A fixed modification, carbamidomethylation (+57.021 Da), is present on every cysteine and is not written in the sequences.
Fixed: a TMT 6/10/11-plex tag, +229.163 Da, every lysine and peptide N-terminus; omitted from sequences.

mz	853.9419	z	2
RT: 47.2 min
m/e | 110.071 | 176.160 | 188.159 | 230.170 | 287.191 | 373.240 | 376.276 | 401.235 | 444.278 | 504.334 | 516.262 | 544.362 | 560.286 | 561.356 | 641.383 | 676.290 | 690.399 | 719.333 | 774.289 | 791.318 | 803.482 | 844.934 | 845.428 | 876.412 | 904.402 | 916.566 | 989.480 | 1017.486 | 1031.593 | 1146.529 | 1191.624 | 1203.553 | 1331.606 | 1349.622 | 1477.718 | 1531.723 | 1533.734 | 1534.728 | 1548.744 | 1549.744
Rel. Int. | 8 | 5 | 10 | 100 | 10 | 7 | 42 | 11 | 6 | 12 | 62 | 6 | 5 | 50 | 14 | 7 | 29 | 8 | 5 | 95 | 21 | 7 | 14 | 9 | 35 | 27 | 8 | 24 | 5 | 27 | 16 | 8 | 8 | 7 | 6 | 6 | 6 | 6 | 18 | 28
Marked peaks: 376.276 -> y1, 504.334 -> y2, 561.356 -> y3, 690.399 -> y4, 803.482 -> y5, 916.566 -> y6, 1031.593 -> y7, 1191.624 -> y8, 287.191 -> b1, 401.235 -> b2, 516.262 -> b3, 676.290 -> b4, 791.318 -> b5, 904.402 -> b6, 1017.486 -> b7, 1146.529 -> b8, 1203.553 -> b9, 1331.606 -> b10, 774.289 -> b5-NH3, 373.240 -> a2, 876.412 -> a6, 844.934 -> parent-H2O 2+, 845.428 -> parent-NH3 2+, 230.170 -> intact tag
Match: GNDCDLLEGQK - near certain
PTMs: only the fixed ones | Elemental formula: C65[13C]8H121N17[15N]2O25S | Calculated mass: 1705.8711 Da | Backbone bonds with an ion: 10 of 10 | Taxon: Mus musculus | Observed mass: 1705.869 Da | Order not fixed by the main ion series: none

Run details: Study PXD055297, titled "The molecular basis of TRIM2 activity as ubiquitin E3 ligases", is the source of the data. The study's record names Homo sapiens and Mus musculus. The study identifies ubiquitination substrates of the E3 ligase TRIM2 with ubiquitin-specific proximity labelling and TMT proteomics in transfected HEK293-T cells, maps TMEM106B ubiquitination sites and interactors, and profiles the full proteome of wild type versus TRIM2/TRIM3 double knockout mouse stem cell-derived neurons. The sample: method: TMT isobaric labelling, high pH reversed-phase fractionation, nanoLC-MS/MS DDA; fraction: fraction 7. Digestion: trypsin. Fragmentation used: HCD.